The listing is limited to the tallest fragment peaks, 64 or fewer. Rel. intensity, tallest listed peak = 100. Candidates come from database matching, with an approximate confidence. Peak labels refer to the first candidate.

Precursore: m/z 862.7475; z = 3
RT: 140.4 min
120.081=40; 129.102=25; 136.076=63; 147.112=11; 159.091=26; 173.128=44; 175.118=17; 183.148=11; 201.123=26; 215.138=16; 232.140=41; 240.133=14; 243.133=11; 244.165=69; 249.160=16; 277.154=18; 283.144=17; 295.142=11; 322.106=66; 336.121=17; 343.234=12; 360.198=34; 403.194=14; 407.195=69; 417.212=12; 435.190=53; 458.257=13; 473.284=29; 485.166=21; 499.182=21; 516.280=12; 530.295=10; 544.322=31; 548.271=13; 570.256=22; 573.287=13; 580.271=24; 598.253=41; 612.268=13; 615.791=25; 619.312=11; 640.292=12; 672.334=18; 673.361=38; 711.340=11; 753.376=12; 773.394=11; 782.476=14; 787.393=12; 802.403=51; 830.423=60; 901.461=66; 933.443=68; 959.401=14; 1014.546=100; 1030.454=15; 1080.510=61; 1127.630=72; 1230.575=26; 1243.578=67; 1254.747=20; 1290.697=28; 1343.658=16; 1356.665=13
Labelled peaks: 175.12 is y1 +R, 232.14 is y2 +G, 360.20 is y3 +Q, 473.28 is y4 +L, 544.32 is y5 +A, 673.36 is y6 +E, 802.40 is y7 +E, 933.44 is y8 +M, 1080.51 is y9 +F, 1243.58 is y10 +Y, 1356.67 is y11 +I, 201.12 is b2 +SI, 787.39 is b7, 580.27 is b10++ +WDA, 1230.58 is b11 +A, 615.79 is b11++, 1343.66 is b12 +I, 672.33 is b12++, 173.13 is a2, 249.16 is IY-CO internal, 277.15 is IY internal, 120.08 is imm(F), 136.08 is imm(Y), 159.09 is imm(W)
Leading candidate: SISDKQQWDAAIYFMEEALQGR (near certain)
Molecular formula: C114H172N30O37S
Calculated monoisotopic mass: 2585.2220 Da
Mass error: -0.5 ppm
Matched intensity: 43%
Backbone bonds with an ion: 14 of 21
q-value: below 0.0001
Observed mass: 2585.221 Da

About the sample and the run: This one is from Mus musculus. Sample details: genotype: wild type; material: intestine; extract: integral membrane fraction (carbonate-extracted); time: adult. The peptides come from proteins digested with trypsin.